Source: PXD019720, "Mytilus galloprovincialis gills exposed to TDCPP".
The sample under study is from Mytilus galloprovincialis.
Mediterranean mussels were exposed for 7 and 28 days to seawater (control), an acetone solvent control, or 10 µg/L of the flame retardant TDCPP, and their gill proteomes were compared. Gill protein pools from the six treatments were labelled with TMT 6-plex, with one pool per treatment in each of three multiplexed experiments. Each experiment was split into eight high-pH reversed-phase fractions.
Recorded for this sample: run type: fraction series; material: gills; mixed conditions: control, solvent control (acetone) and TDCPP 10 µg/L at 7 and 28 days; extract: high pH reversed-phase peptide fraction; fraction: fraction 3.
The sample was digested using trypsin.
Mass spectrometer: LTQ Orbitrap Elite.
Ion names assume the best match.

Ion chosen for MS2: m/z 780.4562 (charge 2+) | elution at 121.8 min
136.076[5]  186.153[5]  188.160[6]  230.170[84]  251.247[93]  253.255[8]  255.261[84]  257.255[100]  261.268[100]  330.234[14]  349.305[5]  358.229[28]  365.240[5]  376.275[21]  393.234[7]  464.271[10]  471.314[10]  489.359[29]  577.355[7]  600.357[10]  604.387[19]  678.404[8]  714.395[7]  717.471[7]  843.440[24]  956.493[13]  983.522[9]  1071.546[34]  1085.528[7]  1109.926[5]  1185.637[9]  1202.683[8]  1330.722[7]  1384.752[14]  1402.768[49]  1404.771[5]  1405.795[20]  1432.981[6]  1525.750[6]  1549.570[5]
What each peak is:
cleaved tag	230.170
a1	330.234
b1	358.229
y1	376.275
b2	471.314
y2	489.359
b3	600.357
y3	604.387
b4	714.395
y4	717.471
b5	843.440
b7	1071.546
y8	1202.683
Call: (+229.16)-QLENEIDLK(+229.16) (very strong)
Elemental formula: C63[13C]8H120N14[15N]2O22
Matched intensity: 33%
Bonds covered: 8 of 8
Measured neutral mass: 1558.898 Da